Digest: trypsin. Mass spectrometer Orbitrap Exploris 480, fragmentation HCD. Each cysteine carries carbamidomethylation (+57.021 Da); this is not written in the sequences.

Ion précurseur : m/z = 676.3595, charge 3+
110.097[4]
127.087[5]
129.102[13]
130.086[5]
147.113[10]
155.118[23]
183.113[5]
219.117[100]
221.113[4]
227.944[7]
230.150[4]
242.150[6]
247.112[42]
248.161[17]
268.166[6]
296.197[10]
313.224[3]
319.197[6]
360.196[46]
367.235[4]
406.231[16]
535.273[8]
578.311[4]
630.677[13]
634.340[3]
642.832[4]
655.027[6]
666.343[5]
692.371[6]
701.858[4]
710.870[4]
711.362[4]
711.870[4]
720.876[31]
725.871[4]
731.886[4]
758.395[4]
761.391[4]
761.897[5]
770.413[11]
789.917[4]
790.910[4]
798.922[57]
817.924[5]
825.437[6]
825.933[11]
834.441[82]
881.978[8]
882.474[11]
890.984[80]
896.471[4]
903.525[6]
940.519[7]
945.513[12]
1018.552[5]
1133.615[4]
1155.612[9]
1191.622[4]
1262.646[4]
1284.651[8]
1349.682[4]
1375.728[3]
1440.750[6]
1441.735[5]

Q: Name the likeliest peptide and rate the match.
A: M[+15.9949]VLAGVGVEHDRLVESATK [near certain, 99%]

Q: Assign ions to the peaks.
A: 147.11 y1; 248.16 y2; 319.20 y3; 406.23 y4; 535.27 y5; 634.34 y6; 903.53 y8; 1018.55 y9; 1155.61 y10; 578.31 y10 2+; 1284.65 y11; 642.83 y11 2+; 692.37 y12 2+; 1440.75 y13; 720.88 y13 2+; 770.41 y14 2+; 798.92 y15 2+; 834.44 y16 2+; 890.98 y17 2+; 940.52 y18 2+; 247.11 b2; 360.20 b3; 129.10 y1-H2O; 130.09 y1-NH3; 230.15 y2-H2O; 711.87 y13-H2O 2+; 761.90 y14-NH3 2+; 789.92 y15-H2O 2+; 825.44 y16-H2O 2+; 825.93 y16-NH3 2+; 881.98 y17-H2O 2+; 882.47 y17-NH3 2+; 183.11 b2-CH4SO; 296.20 b3-CH4SO; 367.24 b4-CH4SO; 945.51 b10-CH4SO; 1375.73 b13-H2O; 219.12 a2; 655.03 precursor-CH4SO 3+; 242.15 internal LAG

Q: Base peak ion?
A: At m/z 219.117 the ion is a2, which denotes the first 2 residues (MV), charge 1+, minus CO.

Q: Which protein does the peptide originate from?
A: Mitochondrial-processing peptidase subunit alpha (GW7_16574, G5B6B2, Heterocephalus glaber), residues 343 to 361 (shared; other genes: 1).